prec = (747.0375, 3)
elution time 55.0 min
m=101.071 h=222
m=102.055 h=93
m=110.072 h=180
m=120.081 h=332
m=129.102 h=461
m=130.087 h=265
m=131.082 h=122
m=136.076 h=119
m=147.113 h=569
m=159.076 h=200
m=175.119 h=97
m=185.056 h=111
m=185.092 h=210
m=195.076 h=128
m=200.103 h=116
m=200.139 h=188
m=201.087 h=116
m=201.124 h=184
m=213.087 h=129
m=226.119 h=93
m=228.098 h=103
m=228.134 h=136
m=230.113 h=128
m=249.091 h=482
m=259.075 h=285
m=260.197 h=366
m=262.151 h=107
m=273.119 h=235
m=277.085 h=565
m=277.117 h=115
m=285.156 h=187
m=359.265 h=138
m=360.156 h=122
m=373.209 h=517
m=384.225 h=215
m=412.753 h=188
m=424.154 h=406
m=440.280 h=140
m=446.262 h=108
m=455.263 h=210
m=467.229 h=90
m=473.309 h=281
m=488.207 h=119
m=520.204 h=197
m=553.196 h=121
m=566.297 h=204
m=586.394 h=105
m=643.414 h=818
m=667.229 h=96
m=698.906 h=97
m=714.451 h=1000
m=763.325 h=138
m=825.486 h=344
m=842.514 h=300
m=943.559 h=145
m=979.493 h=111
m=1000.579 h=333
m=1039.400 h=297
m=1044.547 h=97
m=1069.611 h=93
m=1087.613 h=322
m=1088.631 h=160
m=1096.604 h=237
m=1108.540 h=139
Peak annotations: 147.113 [y1 +K], 260.197 [y2 +I], 359.265 [y3 +V], 473.309 [y4 +N], 586.394 [y5 +L], 643.414 [y6 +G], 714.451 [y7 +A], 842.514 [y8 +Q], 943.559 [y9 +T], 1000.579 [y10 +G], 1087.613 [y11 +S], 277.085 [b2 +M[+15.9949]E], 424.154 [b3 +F], 553.196 [b4 +E], 1039.400 [b8], 520.204 [b8²⁺], 763.325 [b13²⁺], 129.102 [y1-H2O], 130.087 [y1-NH3], 825.486 [y8-NH3], 213.087 [b2-CH4SO], 259.075 [b2-H2O], 360.156 [b3-CH4SO], 249.091 [a2], 131.082 [GT-CO internal], 159.076 [GT internal], 200.103 [QA internal], 200.139 [LN-CO internal], 201.124 [LS internal], 228.134 [LN internal], 230.113 [TQ internal], 277.117 [EF internal], 285.156 [GLN internal], 384.225 [GLNV internal], 101.071 [immonium Q], 102.055 [immonium E], 120.081 [immonium F]
Shortlist:
1. M[+15.9949]EFENKEDLSGTQAGLNVIK [secure, 99%]
Mods: oxidation on M1 | Chemical formula: C95H155N25O35S | Calculated monoisotopic mass: 2238.0838 Da | Mass error: +3.1 ppm | Backbone bonds with an ion: 15 of 19 | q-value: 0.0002 | From protein: Cilia- and flagella-associated protein 298 (CFAP298, P57076) | Precursor neutral mass: 2238.091 Da | Order not fixed by the main ion series: M1-E2, N5-D8

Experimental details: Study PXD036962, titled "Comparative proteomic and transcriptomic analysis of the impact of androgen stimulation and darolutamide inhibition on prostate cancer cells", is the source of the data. The sample was sourced from Homo sapiens. Recorded for this sample: strain: VCaP; material: prostate cancer cell line. Peptides were generated by digestion with trypsin. Mass spectrometer Q Exactive Plus, fragmentation HCD.